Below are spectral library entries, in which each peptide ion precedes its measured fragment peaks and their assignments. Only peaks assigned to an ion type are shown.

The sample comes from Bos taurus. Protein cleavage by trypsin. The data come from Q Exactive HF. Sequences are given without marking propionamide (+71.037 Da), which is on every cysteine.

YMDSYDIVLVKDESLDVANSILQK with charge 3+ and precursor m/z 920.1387
213.161 / 19.8 [int. IV]
257.160 / 12.7 [y2-H2O]
258.145 / 18.1 [y2-NH3]
267.116 / 100.0 [a2]
275.171 / 19.2 [y2]
295.111 / 17.4 [b2]
315.166 / 11.4 [int. NSI]
366.131 / 13.4 [int. DSY]
388.258 / 12.9 [y3]
392.181 / 11.3 [int. YDI]
410.136 / 15.0 [b3]
702.418 / 18.7 [y6]
773.439 / 27.7 [y7]
780.414 / 26.1 [y14 2+]
829.949 / 13.4 [y15 2+]
872.510 / 30.8 [y8]
987.557 / 22.2 [y9]
1050.085 / 22.1 [y19 2+]
1187.652 / 13.5 [y11]
1232.653 / 48.0 [y22 2+]
1431.735 / 40.3 [y13]
1559.823 / 26.7 [y14]
1658.893 / 14.5 [y15]
Confidence in the match: highly likely, 90%

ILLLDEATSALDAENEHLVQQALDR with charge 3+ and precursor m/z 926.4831
199.180 / 71.9 [a2]
201.123 / 23.8 [int. LD-CO]
227.175 / 100.0 [b2]
229.118 / 17.2 [int. LD]
340.259 / 53.6 [b3]
730.388 / 18.5 [y6]
875.946 / 20.2 [y15 2+]
954.973 / 31.4 [y17 2+]
1005.498 / 29.3 [y18 2+]
1032.495 / 17.9 [y19-NH3 2+]
1041.019 / 20.5 [y19 2+]
1079.609 / 18.6 [y9]
1105.537 / 30.2 [y20 2+]
1163.054 / 63.2 [y21 2+]
1219.591 / 36.6 [y22 2+]
1276.139 / 20.4 [y23 2+]
1637.782 / 20.1 [y14]
Confidence in the match: almost certain, 99%